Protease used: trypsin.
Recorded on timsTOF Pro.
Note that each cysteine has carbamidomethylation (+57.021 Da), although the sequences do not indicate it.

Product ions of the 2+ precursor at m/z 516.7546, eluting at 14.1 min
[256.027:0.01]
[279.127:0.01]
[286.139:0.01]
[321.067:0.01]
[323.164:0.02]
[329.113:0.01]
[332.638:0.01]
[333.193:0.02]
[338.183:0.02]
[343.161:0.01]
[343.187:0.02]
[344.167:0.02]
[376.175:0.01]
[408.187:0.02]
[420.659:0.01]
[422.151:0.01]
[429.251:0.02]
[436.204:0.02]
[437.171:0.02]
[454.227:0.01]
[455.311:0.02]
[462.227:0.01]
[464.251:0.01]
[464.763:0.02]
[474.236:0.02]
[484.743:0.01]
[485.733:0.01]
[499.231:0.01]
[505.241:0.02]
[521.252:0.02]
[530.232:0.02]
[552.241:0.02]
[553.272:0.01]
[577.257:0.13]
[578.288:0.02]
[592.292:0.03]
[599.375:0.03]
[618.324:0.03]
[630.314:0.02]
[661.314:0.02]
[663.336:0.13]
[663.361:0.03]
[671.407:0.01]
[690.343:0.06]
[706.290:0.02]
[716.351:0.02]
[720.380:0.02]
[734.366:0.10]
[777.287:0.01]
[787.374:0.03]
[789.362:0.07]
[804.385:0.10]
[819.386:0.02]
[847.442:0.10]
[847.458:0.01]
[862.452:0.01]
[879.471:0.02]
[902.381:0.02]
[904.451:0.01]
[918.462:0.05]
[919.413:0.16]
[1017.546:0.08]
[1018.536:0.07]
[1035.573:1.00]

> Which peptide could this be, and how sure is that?
IDNLDESAR (0.99)

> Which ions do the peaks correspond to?
343.16 [b3]; 462.23 [y4]; 577.26 [y5]; 690.34 [y6]; 804.39 [y7]; 902.38 [y8-NH3]; 919.41 [y8]
Apparently also in the isolation window: ADIAAAATSDK (2+, m/z 517.26): 592.29 [y6]; 663.34 [y7]; 734.37 [y8]; 847.46 [y9]